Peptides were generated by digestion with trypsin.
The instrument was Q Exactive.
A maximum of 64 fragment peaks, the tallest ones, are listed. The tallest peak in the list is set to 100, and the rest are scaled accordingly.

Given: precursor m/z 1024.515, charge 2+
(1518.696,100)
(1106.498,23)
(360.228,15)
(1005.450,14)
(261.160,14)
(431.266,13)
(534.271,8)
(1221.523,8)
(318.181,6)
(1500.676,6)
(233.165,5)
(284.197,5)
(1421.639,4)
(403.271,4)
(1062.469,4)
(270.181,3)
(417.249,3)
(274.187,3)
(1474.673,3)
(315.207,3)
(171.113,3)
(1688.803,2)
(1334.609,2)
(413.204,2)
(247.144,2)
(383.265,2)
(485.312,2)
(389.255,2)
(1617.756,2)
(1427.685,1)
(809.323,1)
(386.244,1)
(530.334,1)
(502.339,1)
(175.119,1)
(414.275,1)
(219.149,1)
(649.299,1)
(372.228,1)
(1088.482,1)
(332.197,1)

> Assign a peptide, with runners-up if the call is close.
LFVAVPSLDTPVC(+57.02)DMEVR (99%)

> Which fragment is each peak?
171.113 int. VA
175.119 y1
219.149 int. FV-CO
233.165 a2
247.144 int. FV
261.160 b2
270.181 int. VAV
274.187 y2
318.181 int. FVA
360.228 b3
403.271 a4
413.204 int. PSLD
417.249 int. FVAV
431.266 b4
502.339 a5
530.334 b5
534.271 y4
649.299 y5
809.323 y6
1005.450 y8
1088.482 y9-H2O
1106.498 y9
1221.523 y10
1334.609 y11
1421.639 y12
1500.676 y13-H2O
1518.696 y13
1617.756 y14
1688.803 y15

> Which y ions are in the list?
y1, y2, y4, y5, y6, y8, y9, y10, y11, y12, y13, y14 and y15.

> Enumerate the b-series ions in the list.
b2, b3, b4 and b5.

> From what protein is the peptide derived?
Thiol peroxidase (FUT82_11250, A0AAE6IV94, Treponema phagedenis), residues 46 to 63 (other genes whose proteins hold it: 1).